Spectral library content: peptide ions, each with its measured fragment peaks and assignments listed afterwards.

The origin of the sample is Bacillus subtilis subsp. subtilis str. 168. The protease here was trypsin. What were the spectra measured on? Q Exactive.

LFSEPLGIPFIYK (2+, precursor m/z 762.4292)
```
108.207, 8
113.110, 7
120.081, 85 [imm F]
167.652, 8
183.149, 22 [internal PL-CO]
185.254, 11
211.143, 15 [internal PL]
233.164, 100 [a2]
245.127, 16 [internal PF]
261.160, 60 [b2]
268.164, 10 [internal PLG]
310.175, 25 [y2]
330.181, 22 [b3-H2O]
348.191, 24 [b3]
353.251, 14
358.214, 9 [internal IPF]
381.245, 11
427.308, 9
449.237, 9
667.383, 62 [y5]
837.482, 12 [y7]
1047.613, 56 [y9]
```
Confidence: 0.99